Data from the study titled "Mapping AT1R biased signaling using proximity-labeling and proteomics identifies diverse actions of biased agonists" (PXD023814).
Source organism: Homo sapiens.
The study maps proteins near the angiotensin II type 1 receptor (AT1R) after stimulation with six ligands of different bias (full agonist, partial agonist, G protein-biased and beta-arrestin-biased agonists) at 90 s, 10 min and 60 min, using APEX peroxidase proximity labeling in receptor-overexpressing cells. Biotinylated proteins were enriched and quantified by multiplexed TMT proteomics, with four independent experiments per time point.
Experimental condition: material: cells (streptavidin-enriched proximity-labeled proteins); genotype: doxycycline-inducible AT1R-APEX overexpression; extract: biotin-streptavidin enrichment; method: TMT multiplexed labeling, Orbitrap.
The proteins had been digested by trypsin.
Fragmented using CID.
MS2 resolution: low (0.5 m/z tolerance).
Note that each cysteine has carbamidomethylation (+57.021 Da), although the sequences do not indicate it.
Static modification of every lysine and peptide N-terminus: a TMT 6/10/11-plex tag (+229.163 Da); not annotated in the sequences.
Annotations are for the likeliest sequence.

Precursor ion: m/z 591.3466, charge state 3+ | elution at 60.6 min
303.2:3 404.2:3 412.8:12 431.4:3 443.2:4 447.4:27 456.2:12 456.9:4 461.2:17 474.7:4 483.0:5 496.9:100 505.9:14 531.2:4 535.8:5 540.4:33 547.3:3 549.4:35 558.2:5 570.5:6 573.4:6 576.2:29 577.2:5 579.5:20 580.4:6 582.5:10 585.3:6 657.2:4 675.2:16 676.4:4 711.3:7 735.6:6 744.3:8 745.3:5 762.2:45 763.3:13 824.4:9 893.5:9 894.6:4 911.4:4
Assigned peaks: 303.2 is y2, 404.2 is y3, 461.2 is y4, 576.2 is y5, 675.2 is y6, 762.2 is y7, 474.7 is y9(2+), 531.2 is y10(2+), 711.3 is b5, 824.4 is b6, 412.8 is b6(2+), 911.4 is b7, 456.2 is b7(2+), 505.9 is b8(2+), 549.4 is b9(2+), 735.6 is b13(2+), 443.2 is y4-18, 558.2 is y5-18, 657.2 is y6-18, 744.3 is y7-18, 893.5 is b7-18, 447.4 is b7-18(2+), 496.9 is b8-18(2+), 540.4 is b9-18(2+), 577.2 is y5 13C, 676.4 is y6 13C, 745.3 is y7-18 13C, 763.3 is y7 13C, 894.6 is b7-18 13C
First choice: LASPLLSVSVDGTQR
Certainty: firm
Modified residues: only the fixed ones | Monoisotopic mass: 1771.0043 Da | Precursor error: +7.7 ppm | Matched intensity: 86% | Backbone bonds with an ion: 9 of 14 | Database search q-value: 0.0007 | Taxon: Homo sapiens | Neutral mass: 1771.018 Da | Residues the ladder does not order: L1-L5, Q14-R15